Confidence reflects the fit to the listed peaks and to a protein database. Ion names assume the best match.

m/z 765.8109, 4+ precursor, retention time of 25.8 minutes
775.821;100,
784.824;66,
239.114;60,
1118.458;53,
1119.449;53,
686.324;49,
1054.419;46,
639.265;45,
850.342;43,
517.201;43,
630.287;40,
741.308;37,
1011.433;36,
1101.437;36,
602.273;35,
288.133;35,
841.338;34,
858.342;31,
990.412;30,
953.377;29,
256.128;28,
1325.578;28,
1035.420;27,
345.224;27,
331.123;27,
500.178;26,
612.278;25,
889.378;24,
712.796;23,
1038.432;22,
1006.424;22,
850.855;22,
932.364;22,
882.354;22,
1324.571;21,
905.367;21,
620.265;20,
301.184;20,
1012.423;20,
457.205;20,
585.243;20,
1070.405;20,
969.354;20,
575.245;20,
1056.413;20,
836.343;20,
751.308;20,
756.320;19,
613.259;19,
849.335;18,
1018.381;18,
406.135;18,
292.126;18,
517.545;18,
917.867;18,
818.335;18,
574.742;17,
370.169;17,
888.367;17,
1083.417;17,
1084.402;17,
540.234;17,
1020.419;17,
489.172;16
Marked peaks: [(457.205, "y3 +YM(ox)K"), (751.308, "y5 +YM"), (953.377, "y7 +SD"), (1054.419, "y8 +T"), (239.114, "b2 +TH"), (1011.433, "b9"), (574.742, "b10^2+ +H"), (639.265, "b11^2+ +E"), (712.796, "b12^2+ +F"), (741.308, "b13^2+ +G"), (784.824, "b14^2+ +S"), (858.342, "b15^2+ +M(ox)"), (990.412, "y8-64"), (775.821, "b14-18^2+"), (849.335, "b15-18^2+"), (292.126, "FGS internal"), (575.245, "b10^2+ iso1")]
Putative peptide: THGHGQTYEHEFGSM(ox)YQTSDYMYM(ox)K - 75%; else THGHGQTYEHEFGSM(ox)YQTSDYM(ox)YMK - 25%
The doubt is over which residue is modified.
Protein: Larval serum protein 1 alpha chain (Lsp1alpha, P11995)

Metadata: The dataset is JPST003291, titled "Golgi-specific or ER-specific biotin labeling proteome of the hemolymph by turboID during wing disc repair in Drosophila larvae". The sample is from Drosophila melanogaster. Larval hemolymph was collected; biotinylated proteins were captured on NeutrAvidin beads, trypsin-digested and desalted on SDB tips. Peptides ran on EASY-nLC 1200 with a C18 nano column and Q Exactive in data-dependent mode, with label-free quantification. The sample: material: larval hemolymph; genotype: fat body Mgat2-V5-TurboID (Golgi-targeted); treatment: wing disc ablation. The protease used was trypsin. Run on Q Exactive, fragmented with HCD.